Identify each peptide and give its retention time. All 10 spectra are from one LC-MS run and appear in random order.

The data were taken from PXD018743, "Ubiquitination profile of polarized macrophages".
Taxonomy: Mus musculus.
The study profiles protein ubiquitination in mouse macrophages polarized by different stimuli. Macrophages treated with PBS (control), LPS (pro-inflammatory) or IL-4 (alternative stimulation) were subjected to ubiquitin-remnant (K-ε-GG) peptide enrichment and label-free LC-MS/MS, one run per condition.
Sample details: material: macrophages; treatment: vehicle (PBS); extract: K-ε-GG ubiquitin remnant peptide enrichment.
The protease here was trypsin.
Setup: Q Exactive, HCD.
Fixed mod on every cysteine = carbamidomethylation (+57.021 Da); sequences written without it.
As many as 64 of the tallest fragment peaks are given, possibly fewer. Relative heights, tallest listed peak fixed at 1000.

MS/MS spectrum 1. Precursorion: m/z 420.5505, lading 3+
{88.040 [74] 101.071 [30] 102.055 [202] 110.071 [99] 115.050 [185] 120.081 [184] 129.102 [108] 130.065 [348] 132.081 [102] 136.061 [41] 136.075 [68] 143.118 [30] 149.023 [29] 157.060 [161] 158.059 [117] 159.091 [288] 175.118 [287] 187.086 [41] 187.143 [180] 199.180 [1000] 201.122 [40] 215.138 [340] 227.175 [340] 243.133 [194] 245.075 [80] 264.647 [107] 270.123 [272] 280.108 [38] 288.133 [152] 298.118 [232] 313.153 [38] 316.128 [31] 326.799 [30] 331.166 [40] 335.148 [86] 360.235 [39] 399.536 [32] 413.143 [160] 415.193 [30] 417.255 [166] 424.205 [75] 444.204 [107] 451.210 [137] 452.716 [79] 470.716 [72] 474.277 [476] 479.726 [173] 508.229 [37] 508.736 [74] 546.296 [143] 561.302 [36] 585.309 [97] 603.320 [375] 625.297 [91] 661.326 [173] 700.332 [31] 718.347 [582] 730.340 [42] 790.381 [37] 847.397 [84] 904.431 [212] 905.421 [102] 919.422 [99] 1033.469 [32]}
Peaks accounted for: 88.040 (imm. D), 102.055 (imm. E), 159.091 (imm. W), 175.118 (y1), 199.180 (a2), 215.138 (internal-LE-CO), 227.175 (b2), 243.133 (internal-LE), 245.075 (internal-DE), 288.133 (internal-EW-CO), 298.118 (internal-EW-H2O), 316.128 (internal-EW), 417.255 (y2), 444.204 (y6-NH3^2+), 452.716 (y6^2+), 474.277 (y3), 508.229 (y7-H2O^2+), 585.309 (y4-H2O), 603.320 (y4), 700.332 (y5-H2O), 718.347 (y5), 904.431 (y6), 1033.469 (y7)
Top hit: LLEWDEGK(gg)R (0.99)
RT: 44.8 min

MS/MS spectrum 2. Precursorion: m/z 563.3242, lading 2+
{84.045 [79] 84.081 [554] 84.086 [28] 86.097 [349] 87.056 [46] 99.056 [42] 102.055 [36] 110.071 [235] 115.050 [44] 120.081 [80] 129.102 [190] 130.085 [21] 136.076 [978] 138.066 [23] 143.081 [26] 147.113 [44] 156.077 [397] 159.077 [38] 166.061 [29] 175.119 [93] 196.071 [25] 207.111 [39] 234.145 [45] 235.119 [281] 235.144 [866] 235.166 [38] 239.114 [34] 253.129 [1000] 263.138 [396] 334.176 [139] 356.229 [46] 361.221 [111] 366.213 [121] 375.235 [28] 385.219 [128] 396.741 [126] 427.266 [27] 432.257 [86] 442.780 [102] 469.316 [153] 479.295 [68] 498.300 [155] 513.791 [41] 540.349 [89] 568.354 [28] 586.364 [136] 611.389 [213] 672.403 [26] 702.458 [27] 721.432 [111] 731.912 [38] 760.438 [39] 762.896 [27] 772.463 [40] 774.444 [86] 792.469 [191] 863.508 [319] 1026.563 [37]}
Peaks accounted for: 86.097 (imm. L/I), 110.071 (imm. H), 136.076 (imm. Y), 138.066 (y1-H2O), 143.081 (internal-AA), 156.077 (y1), 235.119 (y2-H2O), 235.144 (a2), 253.129 (y2), 263.138 (b2), 334.176 (b3), 356.229 (internal-K(gg)I), 361.221 (y5^2+), 366.213 (y3), 385.219 (internal-AAK(gg)), 396.741 (y6^2+), 427.266 (internal-AK(gg)I), 432.257 (y7^2+), 469.316 (internal-K(gg)II), 479.295 (y4), 498.300 (internal-AAK(gg)I), 513.791 (y8^2+), 540.349 (internal-AK(gg)II), 721.432 (y5), 760.438 (b6), 792.469 (y6), 863.508 (y7), 1026.563 (y8)
Top hit: VYAAK(gg)IIPH (0.99)
RT: 42.0 min

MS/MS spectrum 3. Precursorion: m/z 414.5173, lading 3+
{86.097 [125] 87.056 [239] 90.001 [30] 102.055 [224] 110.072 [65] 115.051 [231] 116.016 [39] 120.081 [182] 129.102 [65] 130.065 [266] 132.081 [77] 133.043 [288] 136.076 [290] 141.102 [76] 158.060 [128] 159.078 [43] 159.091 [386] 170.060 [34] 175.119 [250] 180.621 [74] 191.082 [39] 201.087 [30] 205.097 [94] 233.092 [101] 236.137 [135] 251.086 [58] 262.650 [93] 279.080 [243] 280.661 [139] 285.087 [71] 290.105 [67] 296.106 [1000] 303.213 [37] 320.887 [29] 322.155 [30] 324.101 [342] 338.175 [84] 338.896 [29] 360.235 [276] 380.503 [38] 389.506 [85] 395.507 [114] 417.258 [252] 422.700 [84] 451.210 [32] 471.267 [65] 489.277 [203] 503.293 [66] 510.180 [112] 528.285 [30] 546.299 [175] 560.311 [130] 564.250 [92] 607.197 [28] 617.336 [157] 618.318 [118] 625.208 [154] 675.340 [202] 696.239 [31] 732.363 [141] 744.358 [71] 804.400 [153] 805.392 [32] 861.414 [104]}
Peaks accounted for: 102.055 (imm. E), 133.043 (a1), 136.076 (imm. Y), 159.091 (imm. W), 175.119 (y1), 201.087 (internal-AE), 296.106 (a2), 324.101 (b2), 417.258 (y2), 451.210 (y6-NH3^2+), 510.180 (b3), 528.285 (y3-H2O), 546.299 (y3), 607.197 (b4-H2O), 617.336 (y4), 625.208 (b4), 696.239 (b5), 732.363 (y5)
Top hit: CYWDAEK(gg)R (0.99)
RT: 36.5 min

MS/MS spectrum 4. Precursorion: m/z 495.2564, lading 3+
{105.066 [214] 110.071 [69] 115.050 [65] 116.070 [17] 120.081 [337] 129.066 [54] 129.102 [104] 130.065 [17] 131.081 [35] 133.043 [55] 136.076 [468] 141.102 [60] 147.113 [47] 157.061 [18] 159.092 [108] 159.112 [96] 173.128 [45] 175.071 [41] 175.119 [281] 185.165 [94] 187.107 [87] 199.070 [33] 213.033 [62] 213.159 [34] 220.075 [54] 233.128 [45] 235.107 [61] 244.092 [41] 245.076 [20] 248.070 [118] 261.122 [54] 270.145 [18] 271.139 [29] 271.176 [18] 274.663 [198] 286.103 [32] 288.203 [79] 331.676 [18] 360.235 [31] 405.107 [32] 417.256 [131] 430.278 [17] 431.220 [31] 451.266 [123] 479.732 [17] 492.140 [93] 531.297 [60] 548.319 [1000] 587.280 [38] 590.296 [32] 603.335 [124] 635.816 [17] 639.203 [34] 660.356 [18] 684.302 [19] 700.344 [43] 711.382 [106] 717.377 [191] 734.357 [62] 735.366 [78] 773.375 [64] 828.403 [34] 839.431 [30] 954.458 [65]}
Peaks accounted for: 136.076 (imm. Y), 159.112 (a2), 175.119 (y1), 187.107 (b2), 233.128 (internal-YP-CO), 244.092 (internal-DQ), 261.122 (internal-YP), 270.145 (b3-H2O), 271.176 (y2-NH3), 274.663 (y4^2+), 288.203 (y2), 451.266 (y3), 531.297 (y4-NH3), 548.319 (y4), 587.280 (internal-TK(gg)DQ), 590.296 (y8-NH3^2+), 711.382 (y5), 773.375 (b6), 954.458 (y7)
Top hit: VSTK(gg)DQYPYLR (0.99)
RT: 40.9 min

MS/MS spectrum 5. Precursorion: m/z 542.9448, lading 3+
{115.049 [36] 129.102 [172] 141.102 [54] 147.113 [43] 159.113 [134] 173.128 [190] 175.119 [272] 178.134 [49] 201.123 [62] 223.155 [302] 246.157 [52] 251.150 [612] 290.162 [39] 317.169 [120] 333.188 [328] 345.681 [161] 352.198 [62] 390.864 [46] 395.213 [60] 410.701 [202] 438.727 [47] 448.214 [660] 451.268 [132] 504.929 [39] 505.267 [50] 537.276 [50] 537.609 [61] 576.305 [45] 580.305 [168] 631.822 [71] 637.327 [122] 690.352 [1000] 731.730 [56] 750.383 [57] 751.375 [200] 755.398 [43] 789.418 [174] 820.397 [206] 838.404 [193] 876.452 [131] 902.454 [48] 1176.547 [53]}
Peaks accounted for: 173.128 (internal-TV-CO), 175.119 (y1), 201.123 (internal-TV), 223.155 (a2), 246.157 (y2), 251.150 (b2), 333.188 (y3), 345.681 (y5^2+), 352.198 (b3), 395.213 (y6^2+), 410.701 (b8-H2O^2+), 438.727 (y7^2+), 448.214 (y4), 451.268 (b4), 537.276 (parent-NH3^3+), 537.609 (parent-NH3^3+ M+1), 580.305 (b5), 637.327 (b6), 690.352 (y5), 751.375 (b7), 789.418 (y6), 820.397 (b8-H2O), 838.404 (b8), 876.452 (y7), 1176.547 (y10)
Top hit: HLTVEGNSVK(gg)DSAR (0.99)
RT: 26.8 min

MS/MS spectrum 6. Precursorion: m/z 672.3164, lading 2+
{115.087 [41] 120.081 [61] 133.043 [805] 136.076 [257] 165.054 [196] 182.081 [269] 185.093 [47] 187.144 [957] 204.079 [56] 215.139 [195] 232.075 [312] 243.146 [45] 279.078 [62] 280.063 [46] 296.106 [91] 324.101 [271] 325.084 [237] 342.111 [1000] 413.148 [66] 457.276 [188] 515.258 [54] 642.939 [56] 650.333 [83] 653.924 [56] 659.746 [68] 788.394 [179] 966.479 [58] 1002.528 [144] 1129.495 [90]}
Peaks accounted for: 133.043 (imm. C(cam)), 136.076 (imm. Y), 182.081 (y1), 187.144 (a2), 204.079 (internal-AC-CO), 215.139 (b2), 232.075 (internal-AC), 324.101 (y2-H2O), 342.111 (y2), 413.148 (y3), 457.276 (b3), 515.258 (internal-K(gg)NGT), 1002.528 (b9), 1129.495 (y9)
Top hit: TLK(gg)NGTTTACY (0.99)
RT: 32.2 min

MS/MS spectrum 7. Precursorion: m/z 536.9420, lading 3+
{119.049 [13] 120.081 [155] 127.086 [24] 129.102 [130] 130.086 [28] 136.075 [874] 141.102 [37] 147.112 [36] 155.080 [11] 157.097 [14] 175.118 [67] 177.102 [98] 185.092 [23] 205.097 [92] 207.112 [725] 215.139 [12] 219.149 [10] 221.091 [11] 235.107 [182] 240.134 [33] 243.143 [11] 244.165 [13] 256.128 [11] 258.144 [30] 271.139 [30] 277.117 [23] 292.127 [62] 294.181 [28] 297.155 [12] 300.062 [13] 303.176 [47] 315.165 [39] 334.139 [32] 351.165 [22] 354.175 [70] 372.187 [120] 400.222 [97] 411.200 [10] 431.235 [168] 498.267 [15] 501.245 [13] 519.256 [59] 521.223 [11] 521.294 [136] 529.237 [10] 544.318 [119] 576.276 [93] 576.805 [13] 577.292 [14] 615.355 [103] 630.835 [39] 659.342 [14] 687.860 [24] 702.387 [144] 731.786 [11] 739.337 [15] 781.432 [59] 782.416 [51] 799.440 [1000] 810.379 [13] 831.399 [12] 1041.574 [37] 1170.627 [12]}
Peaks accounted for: 120.081 (imm. F), 136.075 (imm. Y), 157.097 (internal-PS-CO), 175.118 (y1), 177.102 (internal-GF-CO), 185.092 (internal-PS), 205.097 (internal-GF), 207.112 (a2), 221.091 (internal-YG), 235.107 (b2), 256.128 (internal-PSA), 277.117 (internal-FE), 292.127 (b3), 303.176 (y2), 334.139 (internal-GFE), 354.175 (internal-EK(gg)-H2O), 372.187 (internal-EK(gg)), 400.222 (y7^2+), 431.235 (y3), 498.267 (internal-K(gg)PSA), 501.245 (internal-FEK(gg)-H2O), 519.256 (internal-FEK(gg)), 521.294 (y8^2+), 544.318 (y4), 576.276 (internal-GFEK(gg)), 576.805 (y9-H2O^2+), 577.292 (y9-NH3^2+), 615.355 (y5), 659.342 (y10^2+), 687.860 (y11^2+), 702.387 (y6), 781.432 (y7-H2O), 782.416 (y7-NH3), 799.440 (y7), 810.379 (b6), 1041.574 (y8), 1170.627 (y9)
Top hit: AYGFEK(gg)PSAIQQR (0.99)
RT: 42.8 min

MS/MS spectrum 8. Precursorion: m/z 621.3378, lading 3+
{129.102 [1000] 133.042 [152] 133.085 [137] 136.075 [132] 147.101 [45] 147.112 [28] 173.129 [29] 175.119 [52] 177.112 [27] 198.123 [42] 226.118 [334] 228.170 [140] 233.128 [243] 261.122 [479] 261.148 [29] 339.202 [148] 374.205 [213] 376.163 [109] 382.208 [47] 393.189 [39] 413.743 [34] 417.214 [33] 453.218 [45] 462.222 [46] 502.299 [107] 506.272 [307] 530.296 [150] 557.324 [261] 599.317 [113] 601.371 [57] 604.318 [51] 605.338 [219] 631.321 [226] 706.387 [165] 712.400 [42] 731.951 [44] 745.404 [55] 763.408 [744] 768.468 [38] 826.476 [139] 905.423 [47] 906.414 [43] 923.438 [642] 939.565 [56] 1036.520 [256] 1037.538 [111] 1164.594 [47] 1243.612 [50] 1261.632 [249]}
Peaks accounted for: 133.042 (imm. C(cam)), 136.075 (imm. Y), 175.119 (y1), 198.123 (internal-PQ-CO), 226.118 (internal-PQ), 228.170 (b2), 233.128 (internal-PY-CO), 261.122 (internal-PY), 339.202 (internal-LPQ), 374.205 (internal-PYL), 376.163 (y2-NH3), 382.208 (y6^2+), 393.189 (y2), 413.743 (b7^2+), 453.218 (y7-H2O^2+), 462.222 (y7^2+), 502.299 (internal-KPYL), 506.272 (y3), 599.317 (internal-PYLPQ), 601.371 (b5), 605.338 (y4), 631.321 (y10^2+), 706.387 (y5), 712.400 (internal-PYLPQI), 745.404 (y6-H2O), 763.408 (y6), 826.476 (b7), 905.423 (y7-H2O), 906.414 (y7-NH3), 923.438 (y7), 939.565 (b8), 1036.520 (y8), 1164.594 (y9), 1243.612 (y10-H2O), 1261.632 (y10)
Top hit: VKPYLPQICGTVLW(diox)R (0.90)
RT: 66.9 min

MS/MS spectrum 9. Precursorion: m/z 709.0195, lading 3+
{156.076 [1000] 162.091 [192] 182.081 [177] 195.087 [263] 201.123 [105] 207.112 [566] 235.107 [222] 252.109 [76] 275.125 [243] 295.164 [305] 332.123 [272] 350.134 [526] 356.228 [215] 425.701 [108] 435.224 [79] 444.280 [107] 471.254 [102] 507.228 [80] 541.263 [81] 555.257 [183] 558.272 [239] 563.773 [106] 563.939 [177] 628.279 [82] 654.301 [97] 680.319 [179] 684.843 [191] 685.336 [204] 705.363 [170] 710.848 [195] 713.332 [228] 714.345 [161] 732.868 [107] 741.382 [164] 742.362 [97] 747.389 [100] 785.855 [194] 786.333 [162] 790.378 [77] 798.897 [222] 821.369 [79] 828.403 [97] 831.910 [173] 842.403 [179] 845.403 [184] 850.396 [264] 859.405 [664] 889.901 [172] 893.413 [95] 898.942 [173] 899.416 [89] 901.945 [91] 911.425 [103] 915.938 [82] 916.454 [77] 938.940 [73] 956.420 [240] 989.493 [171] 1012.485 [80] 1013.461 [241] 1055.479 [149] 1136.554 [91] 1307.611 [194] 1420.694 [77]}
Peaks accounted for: 182.081 (y1), 207.112 (a2), 235.107 (b2), 295.164 (y2), 332.123 (b3-H2O), 350.134 (b3), 471.254 (internal-DLK(gg)), 654.301 (y11^2+), 705.363 (b5), 710.848 (y12^2+), 831.910 (y13^2+), 850.396 (b14-H2O^2+), 859.405 (b14^2+), 893.413 (y7-H2O), 911.425 (y7), 915.938 (b15^2+), 989.493 (b8), 1136.554 (y9), 1307.611 (y11), 1420.694 (y12)
Top hit: FSDLK(gg)LNGPQDHNHLLY (0.99)
RT: 54.0 min

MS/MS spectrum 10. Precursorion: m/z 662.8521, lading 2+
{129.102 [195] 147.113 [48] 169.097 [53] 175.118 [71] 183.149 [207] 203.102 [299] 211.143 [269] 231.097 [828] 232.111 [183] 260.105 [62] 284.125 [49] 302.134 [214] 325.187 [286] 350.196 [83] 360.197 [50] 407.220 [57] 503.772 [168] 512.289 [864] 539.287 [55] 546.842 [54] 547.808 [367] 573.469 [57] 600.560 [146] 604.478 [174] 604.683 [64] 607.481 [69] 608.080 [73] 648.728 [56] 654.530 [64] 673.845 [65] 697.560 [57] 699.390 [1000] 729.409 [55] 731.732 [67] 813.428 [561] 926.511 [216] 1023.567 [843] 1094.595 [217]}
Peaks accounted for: 169.097 (internal-AP), 175.118 (y1), 183.149 (internal-PL-CO), 203.102 (a2), 211.143 (internal-PL), 231.097 (b2), 284.125 (b3-H2O), 302.134 (b3), 325.187 (internal-PLN), 350.196 (y5^2+), 360.197 (y3), 407.220 (y6^2+), 503.772 (y8-NH3^2+), 512.289 (y8^2+), 539.287 (y9-NH3^2+), 547.808 (y9^2+), 699.390 (y5), 813.428 (y6), 926.511 (y7), 1023.567 (y8), 1094.595 (y9)
Top hit: TEAPLNPK(gg)ANR (0.99)
RT: 25.5 min